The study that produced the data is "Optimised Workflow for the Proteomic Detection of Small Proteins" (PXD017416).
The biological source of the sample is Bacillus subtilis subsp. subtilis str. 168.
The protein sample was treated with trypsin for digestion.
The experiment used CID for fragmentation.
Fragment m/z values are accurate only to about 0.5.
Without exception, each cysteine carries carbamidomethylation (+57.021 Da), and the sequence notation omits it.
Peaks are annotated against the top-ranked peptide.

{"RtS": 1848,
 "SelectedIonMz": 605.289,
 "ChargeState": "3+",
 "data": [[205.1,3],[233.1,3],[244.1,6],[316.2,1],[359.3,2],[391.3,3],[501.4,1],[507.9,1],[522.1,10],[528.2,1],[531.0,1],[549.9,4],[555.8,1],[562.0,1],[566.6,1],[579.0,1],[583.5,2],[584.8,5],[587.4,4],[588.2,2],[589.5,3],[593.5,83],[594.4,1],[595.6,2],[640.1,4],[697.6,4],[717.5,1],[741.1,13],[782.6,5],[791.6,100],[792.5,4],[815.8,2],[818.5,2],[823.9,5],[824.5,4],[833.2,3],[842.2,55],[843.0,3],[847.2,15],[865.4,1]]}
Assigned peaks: 205.1 = a2, 233.1 = b2, 640.1 = y11^2+, 697.6 = y12^2+, 741.1 = y13^2+, 791.6 = y14^2+, 818.5 = y7, 842.2 = y15^2+
Rank 1: MTTSDFAEITTDKPEK
Chance of being right: 0.99
Modifications: none
Calculated monoisotopic mass: 1812.8451 Da
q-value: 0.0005
Protein: Large ribosomal subunit protein uL2 (rplB, P42919)
Protein positions: 16-31
Measured neutral mass: 1812.845 Da